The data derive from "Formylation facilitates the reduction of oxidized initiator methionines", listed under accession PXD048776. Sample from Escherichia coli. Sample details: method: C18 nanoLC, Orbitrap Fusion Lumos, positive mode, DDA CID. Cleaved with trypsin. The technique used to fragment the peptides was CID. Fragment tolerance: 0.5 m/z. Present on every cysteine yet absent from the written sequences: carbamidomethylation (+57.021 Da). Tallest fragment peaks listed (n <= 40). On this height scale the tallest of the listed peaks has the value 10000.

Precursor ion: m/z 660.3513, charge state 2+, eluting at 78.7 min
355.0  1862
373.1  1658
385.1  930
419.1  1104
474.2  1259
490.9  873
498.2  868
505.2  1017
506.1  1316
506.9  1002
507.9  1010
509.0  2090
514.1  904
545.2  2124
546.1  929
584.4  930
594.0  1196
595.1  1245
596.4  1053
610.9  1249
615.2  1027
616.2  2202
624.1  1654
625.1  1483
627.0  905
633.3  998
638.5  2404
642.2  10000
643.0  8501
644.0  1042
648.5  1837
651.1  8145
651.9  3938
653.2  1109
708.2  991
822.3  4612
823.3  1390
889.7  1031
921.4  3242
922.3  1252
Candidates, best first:
1) LDGLVNYADALR (firm, 99%)
Elemental formula: C58H94N16O19
Calculated mass: 1318.6881 Da
Share of listed intensity explained: 30%
Bond coverage: 5 of 11
Taxon: Escherichia coli
Order taken from the database: L1-L4, D9-R12
Peaks accounted for:
y4	474.2
b5	498.2
y5	545.2
y5 M+1	546.1
precursor-H2O++	651.1
y6	708.2
y7	822.3
y7 M+1	823.3
y8	921.4
y8 M+1	922.3